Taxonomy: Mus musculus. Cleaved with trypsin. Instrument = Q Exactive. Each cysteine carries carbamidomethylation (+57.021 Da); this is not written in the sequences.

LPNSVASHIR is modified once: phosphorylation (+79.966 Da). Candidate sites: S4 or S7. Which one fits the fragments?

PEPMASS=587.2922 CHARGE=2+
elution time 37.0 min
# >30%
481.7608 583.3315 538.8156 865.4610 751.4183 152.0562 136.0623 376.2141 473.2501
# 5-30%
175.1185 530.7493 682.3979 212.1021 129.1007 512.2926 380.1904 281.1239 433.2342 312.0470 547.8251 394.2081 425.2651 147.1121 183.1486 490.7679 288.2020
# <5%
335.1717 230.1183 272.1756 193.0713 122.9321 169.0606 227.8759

The modification lies on S4, hence LPNS(+79.97)VASHIR. Placement on S4 fits y4 at 512.2926, y5 at 583.3315 and y6 at 682.3979; placement on S7 does not.

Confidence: very high
Matched peaks: 175.1185 y1, 288.2020 y2, 425.2651 y3, 512.2926 y4, 583.3315 y5, 682.3979 y6, 530.7493 y9²⁺, 751.4183 y7-H3PO4, 376.2141 y7-H3PO4²⁺, 865.4610 y8-H3PO4, 433.2342 y8-H3PO4²⁺, 481.7608 y9-H3PO4²⁺, 394.2081 b4-H3PO4, 183.1486 a2, 212.1021 PN internal